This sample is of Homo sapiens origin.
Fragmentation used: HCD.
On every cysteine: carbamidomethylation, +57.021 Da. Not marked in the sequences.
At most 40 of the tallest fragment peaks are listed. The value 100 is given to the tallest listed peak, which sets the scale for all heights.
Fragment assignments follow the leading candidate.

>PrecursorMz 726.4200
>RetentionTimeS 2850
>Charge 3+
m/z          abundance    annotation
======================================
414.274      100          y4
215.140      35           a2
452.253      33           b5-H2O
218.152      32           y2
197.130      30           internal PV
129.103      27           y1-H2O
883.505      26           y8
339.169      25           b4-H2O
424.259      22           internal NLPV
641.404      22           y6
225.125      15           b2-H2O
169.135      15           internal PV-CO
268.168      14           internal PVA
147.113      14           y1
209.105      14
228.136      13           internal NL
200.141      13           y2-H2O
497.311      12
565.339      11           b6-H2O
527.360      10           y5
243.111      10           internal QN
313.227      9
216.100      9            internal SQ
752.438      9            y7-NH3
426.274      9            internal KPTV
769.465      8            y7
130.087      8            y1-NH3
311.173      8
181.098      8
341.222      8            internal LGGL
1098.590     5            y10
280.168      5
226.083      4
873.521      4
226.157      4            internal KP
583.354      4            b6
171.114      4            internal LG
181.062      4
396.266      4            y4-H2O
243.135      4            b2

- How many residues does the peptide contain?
  Peptide length = 21 residues.

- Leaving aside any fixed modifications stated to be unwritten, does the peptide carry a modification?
  No, none.

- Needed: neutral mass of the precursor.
  The calculation (m/z − 1.00728) × 3 returns 2176.238 Da.

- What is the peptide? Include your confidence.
  ELGGLLKPTVASQNQNLPVAK
Probability: 0.99

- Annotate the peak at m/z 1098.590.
  That peak, m/z 1098.590, is y10: the last 10 residues (SQNQNLPVAK), charge 1+.

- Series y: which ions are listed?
  y1, y2, y4, y5, y6, y7, y8 and y10.

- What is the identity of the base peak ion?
  m/z 414.274 = y4; the last 4 residues (PVAK), charge 1+.

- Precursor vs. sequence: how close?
  The theoretical m/z is 726.4145, which gives an error of +7.6 ppm.